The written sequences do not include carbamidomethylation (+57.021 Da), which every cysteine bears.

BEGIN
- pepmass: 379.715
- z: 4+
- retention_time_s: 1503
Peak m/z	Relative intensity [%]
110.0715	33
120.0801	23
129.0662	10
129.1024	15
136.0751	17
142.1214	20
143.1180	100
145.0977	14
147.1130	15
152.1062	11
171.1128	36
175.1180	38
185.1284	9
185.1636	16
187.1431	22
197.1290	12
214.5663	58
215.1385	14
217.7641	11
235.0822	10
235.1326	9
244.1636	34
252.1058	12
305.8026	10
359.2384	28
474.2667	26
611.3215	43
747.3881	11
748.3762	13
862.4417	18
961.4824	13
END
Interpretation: AVLTAVVNHHDALR
Confidence: very high
Mods: none
Chemical formula: C66H110N22O19
Calculated monoisotopic mass: 1514.8318 Da
Explained intensity: 60%
Bond coverage: 8 of 13
Protein's organism: Mycobacterium tuberculosis
Observed mass: 1514.831 Da
Order not shown by the fragments: A1-V2, L3-V6, A12-L13
Matched peaks: 110.0715 [imm(H)], 143.1180 [a2], 171.1128 [b2], 175.1180 [y1], 185.1284 [internal AL], 187.1431 [internal LT-CO], 197.1290 [internal LT-H2O], 215.1385 [internal LT], 252.1058 [internal NH], 359.2384 [y3], 474.2667 [y4], 611.3215 [y5], 748.3762 [y6], 862.4417 [y7], 961.4824 [y8]

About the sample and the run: organism=Mycobacterium tuberculosis. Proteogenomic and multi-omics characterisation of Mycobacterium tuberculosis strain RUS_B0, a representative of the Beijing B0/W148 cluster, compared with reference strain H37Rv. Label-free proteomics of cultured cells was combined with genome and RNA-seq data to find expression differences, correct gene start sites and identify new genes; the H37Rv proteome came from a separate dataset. Recorded for this sample: material: cells; medium: Middlebrook 7H9 with OADC; extract: whole-cell lysate, in-gel trypsin digest. The digesting enzyme was trypsin. The measurements were made on Q Exactive.